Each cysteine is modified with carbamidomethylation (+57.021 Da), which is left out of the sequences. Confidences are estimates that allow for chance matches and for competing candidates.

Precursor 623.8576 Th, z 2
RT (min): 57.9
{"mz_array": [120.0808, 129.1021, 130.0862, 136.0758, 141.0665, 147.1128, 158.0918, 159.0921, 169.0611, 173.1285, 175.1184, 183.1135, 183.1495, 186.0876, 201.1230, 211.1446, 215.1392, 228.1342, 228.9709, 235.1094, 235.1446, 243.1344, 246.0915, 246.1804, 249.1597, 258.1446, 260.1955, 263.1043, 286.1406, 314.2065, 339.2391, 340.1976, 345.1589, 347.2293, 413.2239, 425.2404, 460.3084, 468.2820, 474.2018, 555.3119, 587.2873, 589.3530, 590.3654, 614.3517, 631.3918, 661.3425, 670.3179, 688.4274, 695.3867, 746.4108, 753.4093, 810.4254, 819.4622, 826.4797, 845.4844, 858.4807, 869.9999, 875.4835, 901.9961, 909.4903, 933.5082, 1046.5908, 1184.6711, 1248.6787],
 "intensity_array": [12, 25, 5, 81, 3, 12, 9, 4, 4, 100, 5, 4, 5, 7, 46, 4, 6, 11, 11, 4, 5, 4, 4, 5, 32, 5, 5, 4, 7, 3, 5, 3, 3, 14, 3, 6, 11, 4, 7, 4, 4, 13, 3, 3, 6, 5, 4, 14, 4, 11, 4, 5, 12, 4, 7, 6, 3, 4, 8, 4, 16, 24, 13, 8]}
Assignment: unassigned
Precursor neutral mass: 1245.701 Da

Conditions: Sample details: organism: Metallosphaera javensis and Candidatus Micrarchaeota ARM-1; material: whole cells; treatment: co-culture with symbiont ARM-1. Proteolysis was carried out with trypsin. Mass spectrometer Orbitrap Exploris 480, fragmentation HCD.